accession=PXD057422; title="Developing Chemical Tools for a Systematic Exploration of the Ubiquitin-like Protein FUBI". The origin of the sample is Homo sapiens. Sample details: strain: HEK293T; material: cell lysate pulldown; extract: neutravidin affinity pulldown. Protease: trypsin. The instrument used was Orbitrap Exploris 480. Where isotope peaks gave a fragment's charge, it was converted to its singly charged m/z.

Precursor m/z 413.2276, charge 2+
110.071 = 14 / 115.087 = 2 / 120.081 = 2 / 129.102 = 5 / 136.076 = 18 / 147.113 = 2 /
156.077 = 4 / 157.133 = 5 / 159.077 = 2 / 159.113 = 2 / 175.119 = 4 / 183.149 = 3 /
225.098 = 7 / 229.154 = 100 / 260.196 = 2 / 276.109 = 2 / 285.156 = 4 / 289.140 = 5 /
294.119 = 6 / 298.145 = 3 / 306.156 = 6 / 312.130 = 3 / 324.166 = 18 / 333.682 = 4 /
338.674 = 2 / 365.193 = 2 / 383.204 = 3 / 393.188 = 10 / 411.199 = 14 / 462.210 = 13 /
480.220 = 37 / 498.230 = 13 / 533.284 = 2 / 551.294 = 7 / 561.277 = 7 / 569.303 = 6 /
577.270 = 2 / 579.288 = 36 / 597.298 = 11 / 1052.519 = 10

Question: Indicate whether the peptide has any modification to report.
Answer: None.

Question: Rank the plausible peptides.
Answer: {"SVHSSVPL": "95%"}

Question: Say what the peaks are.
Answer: immonium H at 110.071; a2 at 159.113; HS internal at 225.098; y2 at 229.154; HSS-H2O internal at 294.119; b3-H2O at 306.156; HSS internal at 312.130; b3 at 324.166; b7-H2O++ at 338.674; a4 at 383.204; b4-H2O at 393.188; b4 at 411.199; b5-H2O at 480.220; b5 at 498.230; a6 at 569.303; b6-H2O at 579.288; b6 at 597.298

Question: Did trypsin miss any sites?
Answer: Missed sites: 0.